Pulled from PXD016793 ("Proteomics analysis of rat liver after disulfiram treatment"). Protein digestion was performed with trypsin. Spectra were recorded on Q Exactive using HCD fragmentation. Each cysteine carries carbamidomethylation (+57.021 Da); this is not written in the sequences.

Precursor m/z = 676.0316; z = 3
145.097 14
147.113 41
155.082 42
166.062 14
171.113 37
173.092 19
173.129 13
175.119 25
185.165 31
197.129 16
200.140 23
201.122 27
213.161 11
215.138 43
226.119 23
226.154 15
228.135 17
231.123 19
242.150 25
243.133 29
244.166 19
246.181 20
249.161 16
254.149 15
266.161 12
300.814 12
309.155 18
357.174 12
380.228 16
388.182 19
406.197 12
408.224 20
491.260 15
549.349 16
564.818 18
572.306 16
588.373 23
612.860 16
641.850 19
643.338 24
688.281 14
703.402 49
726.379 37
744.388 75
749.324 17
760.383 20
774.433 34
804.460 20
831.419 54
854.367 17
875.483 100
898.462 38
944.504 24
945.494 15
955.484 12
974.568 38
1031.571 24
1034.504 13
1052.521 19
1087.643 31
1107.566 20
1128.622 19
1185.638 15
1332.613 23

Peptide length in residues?
Residue count: 22.

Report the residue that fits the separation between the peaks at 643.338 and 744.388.
gap=101.050; residue=threonine (T); residue mass=101.048

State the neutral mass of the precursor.
From (m/z − 1.00728) × 3 we get 2025.073 Da.

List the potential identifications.
#1 KATAAEATPGPGVTADAASIVK (0.99)

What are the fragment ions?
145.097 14 internal AT-CO
147.113 41 y_1
155.082 42 internal PG
166.062 14 unassigned
171.113 37 unassigned
173.092 19 internal AT
173.129 13 internal VT-CO
175.119 25 unassigned
185.165 31 internal IV-CO
197.129 16 unassigned
200.140 23 b_2
201.122 27 internal VT
213.161 11 internal IV
215.138 43 y_4-NH3++
226.119 23 unassigned
226.154 15 unassigned
228.135 17 unassigned
231.123 19 unassigned
242.150 25 unassigned
243.133 29 unassigned
244.166 19 unassigned
246.181 20 y_2
249.161 16 unassigned
254.149 15 internal PGV
266.161 12 unassigned
300.814 12 unassigned
309.155 18 internal PGPG
357.174 12 unassigned
380.228 16 unassigned
388.182 19 unassigned
406.197 12 unassigned
408.224 20 internal PGPGV
491.260 15 unassigned
549.349 16 unassigned
564.818 18 y_12++
572.306 16 b_6
588.373 23 y_6
612.860 16 unassigned
641.850 19 y_14++
643.338 24 b_7
688.281 14 unassigned
703.402 49 y_7
726.379 37 b_8-H2O
744.388 75 b_8
749.324 17 unassigned
760.383 20 unassigned
774.433 34 y_8
804.460 20 unassigned
831.419 54 unassigned
854.367 17 unassigned
875.483 100 y_9
898.462 38 b_10
944.504 24 unassigned
945.494 15 unassigned
955.484 12 unassigned
974.568 38 y_10
1031.571 24 y_11
1034.504 13 unassigned
1052.521 19 b_12
1087.643 31 unassigned
1107.566 20 unassigned
1128.622 19 y_12
1185.638 15 y_13
1332.613 23 unassigned
Likely co-fragmented peptide: ELYLAENQIEK (2+), giving 243.133 b_2, 406.197 b_3, 760.383 y_6, 831.419 y_7, 944.504 y_8, 1107.566 y_9